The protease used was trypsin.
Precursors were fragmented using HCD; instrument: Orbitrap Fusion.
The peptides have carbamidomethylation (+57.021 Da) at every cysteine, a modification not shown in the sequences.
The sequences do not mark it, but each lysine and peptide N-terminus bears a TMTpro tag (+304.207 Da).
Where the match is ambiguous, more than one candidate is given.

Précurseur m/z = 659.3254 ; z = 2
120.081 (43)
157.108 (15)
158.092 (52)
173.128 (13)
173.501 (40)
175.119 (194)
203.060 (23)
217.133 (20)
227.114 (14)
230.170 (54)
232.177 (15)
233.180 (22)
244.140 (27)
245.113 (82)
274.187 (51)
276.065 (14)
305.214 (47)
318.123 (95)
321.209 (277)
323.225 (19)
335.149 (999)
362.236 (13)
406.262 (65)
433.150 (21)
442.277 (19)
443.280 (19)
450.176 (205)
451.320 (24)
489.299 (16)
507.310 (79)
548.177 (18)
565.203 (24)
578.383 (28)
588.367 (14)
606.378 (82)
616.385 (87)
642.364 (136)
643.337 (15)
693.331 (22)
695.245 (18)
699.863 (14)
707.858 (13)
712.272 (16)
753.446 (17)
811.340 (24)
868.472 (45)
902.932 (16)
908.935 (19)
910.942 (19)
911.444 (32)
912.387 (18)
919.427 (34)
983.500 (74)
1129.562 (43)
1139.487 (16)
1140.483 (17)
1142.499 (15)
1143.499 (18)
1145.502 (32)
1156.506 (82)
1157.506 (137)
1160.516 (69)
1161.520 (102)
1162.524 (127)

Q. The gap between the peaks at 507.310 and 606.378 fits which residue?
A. Observed 99.068, residue mass 99.068, matched to valine (V).

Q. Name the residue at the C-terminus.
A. It is arginine (R).

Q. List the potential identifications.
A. TTVFDDCR
Match confidence: 99%
Other candidates: none

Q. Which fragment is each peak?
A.
120.08  imm F
157.11  y(1)-H2O
158.09  y(1)-NH3
175.12  y(1)
276.07  internal-DC
305.21  tag ion
318.12  y(2)-NH3
335.15  y(2)
406.26  b(1)
433.15  y(3)-NH3
450.18  y(3)
489.30  b(2)-H2O
507.31  b(2)
548.18  y(4)-NH3
565.20  y(4)
578.38  a(3)
588.37  b(3)-H2O
606.38  b(3)
695.25  y(5)-NH3
712.27  y(5)
753.45  b(4)
811.34  y(6)
868.47  b(5)
912.39  y(7)
983.50  b(6)

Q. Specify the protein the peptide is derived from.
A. Syntaxin binding protein 3 (Stxbp3, Q99PV2), residues 20 to 27.

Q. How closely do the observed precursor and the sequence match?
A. Compared with the calculated m/z (659.3250), the error amounts to +0.5 ppm.